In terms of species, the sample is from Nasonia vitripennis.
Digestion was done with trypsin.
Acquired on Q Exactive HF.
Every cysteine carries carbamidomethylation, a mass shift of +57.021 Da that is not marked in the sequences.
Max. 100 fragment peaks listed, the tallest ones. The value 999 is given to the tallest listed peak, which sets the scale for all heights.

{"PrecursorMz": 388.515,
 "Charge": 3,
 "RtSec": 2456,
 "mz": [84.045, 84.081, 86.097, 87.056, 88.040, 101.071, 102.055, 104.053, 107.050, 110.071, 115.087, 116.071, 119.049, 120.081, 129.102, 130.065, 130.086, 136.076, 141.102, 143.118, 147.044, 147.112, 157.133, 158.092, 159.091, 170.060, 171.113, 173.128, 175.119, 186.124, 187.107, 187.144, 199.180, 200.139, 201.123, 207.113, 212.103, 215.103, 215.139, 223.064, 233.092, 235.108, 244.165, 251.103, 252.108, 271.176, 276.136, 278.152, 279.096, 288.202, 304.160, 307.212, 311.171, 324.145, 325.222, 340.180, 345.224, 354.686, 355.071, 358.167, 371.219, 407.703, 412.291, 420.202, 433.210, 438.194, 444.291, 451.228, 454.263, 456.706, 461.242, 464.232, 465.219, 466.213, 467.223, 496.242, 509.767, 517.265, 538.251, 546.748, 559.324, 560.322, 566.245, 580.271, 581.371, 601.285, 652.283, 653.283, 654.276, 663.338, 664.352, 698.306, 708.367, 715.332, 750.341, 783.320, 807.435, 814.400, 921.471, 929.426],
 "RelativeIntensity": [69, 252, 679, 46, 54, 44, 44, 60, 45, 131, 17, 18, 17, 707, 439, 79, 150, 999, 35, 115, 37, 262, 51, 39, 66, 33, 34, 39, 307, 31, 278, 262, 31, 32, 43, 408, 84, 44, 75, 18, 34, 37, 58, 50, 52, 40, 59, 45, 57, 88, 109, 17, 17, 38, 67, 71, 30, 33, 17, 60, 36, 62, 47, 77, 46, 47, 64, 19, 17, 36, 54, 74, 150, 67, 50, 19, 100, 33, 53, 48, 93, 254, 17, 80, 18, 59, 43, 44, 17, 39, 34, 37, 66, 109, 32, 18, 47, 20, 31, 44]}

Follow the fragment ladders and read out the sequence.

With a charge of 3+, the precursor at m/z 388.515 amounts to 1162.523 Da as a neutral molecule.

y ions, from the C-terminus, starting at water plus a proton (19.018):
y1 147.112: +128.094 = K
y2 278.152: +131.040 = M
y3 464.232: +186.080 = W
y4 601.285: +137.053 = H
y5 715.332: +114.047 = N
y6 814.400: +99.068 = V
y7 929.426: +115.026 = D
From the final y ion to the full peptide (MH+): 234.10 = maybe A + Y, or F + S, or H + P; order not shown

Partial sequence: (234.10 Da)DVNHWMK.

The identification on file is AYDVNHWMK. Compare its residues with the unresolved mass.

AY accounts for the 234.10 gap (calc. 234.100).
The whole peptide comes to 1162.523 Da, against 1162.523 measured.

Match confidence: very strong
Peak annotations:
84.08 immonium K-NH3
87.06 immonium N
88.04 immonium D
104.05 immonium M
110.07 immonium H
129.10 y1-H2O
130.09 y1-NH3
136.08 immonium Y
147.11 y1
159.09 immonium W
207.11 a2
235.11 b2
278.15 y2
358.17 y5++
407.70 y6++
456.71 y7-NH3++
464.23 y3
465.22 y7++
546.75 y8++
601.29 y4
698.31 y5-NH3
715.33 y5
814.40 y6
929.43 y7